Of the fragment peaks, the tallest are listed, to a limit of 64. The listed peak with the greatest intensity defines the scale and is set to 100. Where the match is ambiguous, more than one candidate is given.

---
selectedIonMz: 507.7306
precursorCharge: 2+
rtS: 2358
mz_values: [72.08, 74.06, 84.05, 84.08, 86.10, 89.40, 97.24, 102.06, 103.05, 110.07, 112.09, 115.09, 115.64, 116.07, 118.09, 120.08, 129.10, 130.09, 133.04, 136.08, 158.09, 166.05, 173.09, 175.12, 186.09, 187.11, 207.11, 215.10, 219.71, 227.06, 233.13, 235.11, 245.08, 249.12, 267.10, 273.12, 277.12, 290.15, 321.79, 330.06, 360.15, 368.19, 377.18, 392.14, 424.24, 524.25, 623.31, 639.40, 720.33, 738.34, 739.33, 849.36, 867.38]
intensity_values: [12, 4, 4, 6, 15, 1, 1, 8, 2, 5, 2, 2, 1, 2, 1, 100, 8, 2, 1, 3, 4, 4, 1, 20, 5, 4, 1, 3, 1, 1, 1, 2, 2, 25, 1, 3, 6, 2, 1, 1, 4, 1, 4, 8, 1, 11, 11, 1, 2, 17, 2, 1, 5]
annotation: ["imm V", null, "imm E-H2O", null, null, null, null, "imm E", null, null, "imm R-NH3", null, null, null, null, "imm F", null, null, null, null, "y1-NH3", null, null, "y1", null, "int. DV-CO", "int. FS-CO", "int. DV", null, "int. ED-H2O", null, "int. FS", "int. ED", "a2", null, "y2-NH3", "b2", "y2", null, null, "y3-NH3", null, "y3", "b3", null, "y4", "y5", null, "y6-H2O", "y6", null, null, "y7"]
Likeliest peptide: FEDVFSDR 0.99
Modifications: none
Calculated monoisotopic mass: 1013.4454 Da
Share of listed intensity explained: 77%
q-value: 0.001
Termini: one end was not made by the enzyme
Order not fixed by the main ion series: none

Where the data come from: Sample source (organism): Rattus rattus. Bone decalcified in 10% formic acid; the insoluble pellet was extracted with guanidine hydrochloride, buffer-exchanged, reduced, alkylated, trypsin-digested and C18-desalted; nanoLC-MS/MS on a Q Exactive Plus with a top-10 DDA method. Sample details: material: limb bone; extract: acid-insoluble guanidine hydrochloride extract. The digestion used trypsin.